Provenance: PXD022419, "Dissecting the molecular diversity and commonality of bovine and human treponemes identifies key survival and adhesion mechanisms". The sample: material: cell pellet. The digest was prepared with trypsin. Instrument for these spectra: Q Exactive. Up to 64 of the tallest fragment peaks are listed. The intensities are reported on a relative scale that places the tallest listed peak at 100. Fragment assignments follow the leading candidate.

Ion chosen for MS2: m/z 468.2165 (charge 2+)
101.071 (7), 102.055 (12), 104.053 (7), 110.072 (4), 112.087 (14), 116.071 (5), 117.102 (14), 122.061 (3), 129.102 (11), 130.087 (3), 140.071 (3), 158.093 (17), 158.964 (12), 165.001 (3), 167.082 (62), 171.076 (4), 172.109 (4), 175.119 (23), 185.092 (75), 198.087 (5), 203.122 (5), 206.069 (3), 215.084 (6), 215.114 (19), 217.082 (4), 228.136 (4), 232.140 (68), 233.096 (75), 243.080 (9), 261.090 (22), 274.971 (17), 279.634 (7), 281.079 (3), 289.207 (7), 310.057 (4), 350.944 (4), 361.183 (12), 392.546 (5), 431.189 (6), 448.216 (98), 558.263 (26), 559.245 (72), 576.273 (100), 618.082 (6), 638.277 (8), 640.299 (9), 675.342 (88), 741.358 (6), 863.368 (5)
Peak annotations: 101.071 imm Q | 102.055 a1 | 104.053 imm M | 112.087 imm R-NH3 | 158.093 y1-NH3 | 175.119 y1 | 215.114 y2-NH3 | 217.082 int SE | 228.136 int VQ | 232.140 y2 | 233.096 a2 | 243.080 b2-H2O | 261.090 b2 | 279.634 y5-H2O^2 | 361.183 y3 | 431.189 y4-NH3 | 448.216 y4 | 558.263 y5-H2O | 559.245 y5-NH3 | 576.273 y5 | 675.342 y6
Best hit: EMVQSEGR, secure, 99%
PTMs: none; Error: +0.7 ppm; Residues the ladder does not order: E1-M2